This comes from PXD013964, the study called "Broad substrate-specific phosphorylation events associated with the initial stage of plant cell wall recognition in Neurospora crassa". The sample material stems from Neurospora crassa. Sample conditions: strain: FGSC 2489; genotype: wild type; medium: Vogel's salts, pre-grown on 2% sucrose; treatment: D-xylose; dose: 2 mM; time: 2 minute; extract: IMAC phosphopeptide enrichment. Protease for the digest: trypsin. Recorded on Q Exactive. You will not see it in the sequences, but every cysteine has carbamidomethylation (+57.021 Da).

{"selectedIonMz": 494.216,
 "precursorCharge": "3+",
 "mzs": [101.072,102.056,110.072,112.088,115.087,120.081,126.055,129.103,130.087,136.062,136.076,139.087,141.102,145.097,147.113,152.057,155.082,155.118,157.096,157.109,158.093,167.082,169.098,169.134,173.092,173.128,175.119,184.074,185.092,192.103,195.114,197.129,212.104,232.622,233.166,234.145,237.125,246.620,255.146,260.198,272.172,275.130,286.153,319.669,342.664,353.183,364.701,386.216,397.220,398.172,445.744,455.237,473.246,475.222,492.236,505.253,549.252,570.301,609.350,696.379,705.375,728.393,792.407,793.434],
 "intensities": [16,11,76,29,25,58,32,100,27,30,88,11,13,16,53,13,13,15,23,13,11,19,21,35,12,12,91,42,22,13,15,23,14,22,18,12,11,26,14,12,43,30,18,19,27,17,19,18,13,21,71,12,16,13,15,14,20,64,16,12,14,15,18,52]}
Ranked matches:
1. RES(ph)HGYTPSPNR | 95%
Elemental formula: C58H90N21O23P
Theoretical neutral mass: 1479.6256 Da
Explained intensity: 33%
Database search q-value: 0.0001
Precursor neutral mass: 1479.626 Da
Residues whose order the peaks leave open: R1-E2, S3-T7, P10-N11
Peak assignments: 102.056 E immonium, 110.072 H immonium, 112.088 R-NH3 immonium, 136.076 Y immonium, 157.109 y1-H2O, 158.093 y1-NH3, 175.119 y1, 237.125 y4++, 246.620 b4-H3PO4++, 275.130 b5-H3PO4++, 286.153 b2, 386.216 y3, 455.237 y4-H2O, 473.246 y4, 492.236 b4-H3PO4, 549.252 b5-H3PO4, 570.301 y5